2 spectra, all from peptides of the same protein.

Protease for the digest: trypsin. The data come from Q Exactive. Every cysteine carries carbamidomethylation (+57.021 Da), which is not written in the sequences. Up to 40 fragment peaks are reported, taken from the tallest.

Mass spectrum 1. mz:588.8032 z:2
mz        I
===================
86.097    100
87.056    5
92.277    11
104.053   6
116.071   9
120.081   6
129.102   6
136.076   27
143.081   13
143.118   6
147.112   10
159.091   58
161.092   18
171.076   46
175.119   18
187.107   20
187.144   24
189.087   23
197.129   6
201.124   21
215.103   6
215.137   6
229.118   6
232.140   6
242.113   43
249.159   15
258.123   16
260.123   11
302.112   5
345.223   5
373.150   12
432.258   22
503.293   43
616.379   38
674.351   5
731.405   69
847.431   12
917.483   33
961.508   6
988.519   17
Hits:
1. STAWDIASIGR (firm, 99%)
Peak identities:
86.097: immonium L/I
731.405: y7
159.091: immonium W
171.076: b2-H2O
242.113: b3-H2O
503.293: y5
616.379: y6
917.483: y8
189.087: b2
432.258: y4
201.124: int(SI)
175.119: y1
161.092: a2
988.519: y9
258.123: int(AW)
373.150: int(AWD)
260.123: b3
229.118: int(DI)
232.140: y2
345.223: y3
302.112: int(WD)

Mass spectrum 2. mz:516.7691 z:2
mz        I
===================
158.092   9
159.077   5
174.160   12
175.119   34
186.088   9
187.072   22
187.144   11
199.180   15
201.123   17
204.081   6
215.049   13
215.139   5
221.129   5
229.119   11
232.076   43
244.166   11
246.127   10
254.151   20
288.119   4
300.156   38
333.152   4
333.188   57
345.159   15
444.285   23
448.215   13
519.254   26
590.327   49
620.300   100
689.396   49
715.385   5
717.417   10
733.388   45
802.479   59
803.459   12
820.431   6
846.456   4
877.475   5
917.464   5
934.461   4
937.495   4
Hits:
1. ADLLTAN[+0.9840]TGR (firm, 99%)
Peak identities:
620.300: y6
333.188: y3
733.388: y7
300.156: b3
175.119: y1
519.254: y5
187.072: b2
201.123: int(DL-CO)
448.215: y4
229.119: int(DL)
187.144: int(LT-CO)
158.092: y1-NH3
215.139: int(LT)
159.077: a2
288.119: int(TAN[+0.9840])

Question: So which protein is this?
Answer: Uncharacterized protein (THAPSDRAFT_24512, B8CAG8, Thalassiosira pseudonana).

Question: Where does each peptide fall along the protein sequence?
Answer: STAWDIASIGR (35-45), ADLLTANTGR (148-157).

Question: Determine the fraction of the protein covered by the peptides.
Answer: Coverage 8% (21/248 residues).